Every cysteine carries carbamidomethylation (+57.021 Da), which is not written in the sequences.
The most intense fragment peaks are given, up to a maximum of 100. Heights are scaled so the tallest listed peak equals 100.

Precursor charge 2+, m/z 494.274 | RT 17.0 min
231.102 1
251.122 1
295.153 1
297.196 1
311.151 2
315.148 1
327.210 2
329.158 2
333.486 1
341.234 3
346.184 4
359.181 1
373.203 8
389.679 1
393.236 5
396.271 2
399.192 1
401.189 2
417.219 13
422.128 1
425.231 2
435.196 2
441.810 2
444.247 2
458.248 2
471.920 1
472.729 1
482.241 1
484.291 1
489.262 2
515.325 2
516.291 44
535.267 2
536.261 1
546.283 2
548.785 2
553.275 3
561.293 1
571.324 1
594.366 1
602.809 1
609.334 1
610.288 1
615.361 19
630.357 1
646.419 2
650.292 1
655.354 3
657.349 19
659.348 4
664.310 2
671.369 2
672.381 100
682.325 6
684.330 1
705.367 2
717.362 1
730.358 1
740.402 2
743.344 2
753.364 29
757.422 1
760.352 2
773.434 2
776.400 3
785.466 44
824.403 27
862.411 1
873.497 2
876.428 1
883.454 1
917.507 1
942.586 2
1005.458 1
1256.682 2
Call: AMIGVVAGGGR
Confidence in the match: near certain, 99%
Matched intensity: 56%; Cleavages seen: 6 of 10; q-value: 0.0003; Measured neutral mass: 986.533 Da
Ions assigned: y4-NH3 = 329.158, y4 = 346.184, y9^2 = 393.236, y5 = 417.219, y6 = 516.291, b6 = 571.324, y7 = 615.361, y8-NH3 = 655.354, y8 = 672.381, y9 = 785.466

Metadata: Species: Phytophthora nicotianae. Recorded for this sample: material: zoospore flagella membrane fraction; time: zoospore stage; medium: V8 liquid medium, then 2% water agar for 7 days, zoospores released in water; extract: membrane-enriched (Mem-PER), SDS-PAGE gel band in-gel tryptic digest. The digest was prepared with trypsin. Analysis was carried out on timsTOF Pro.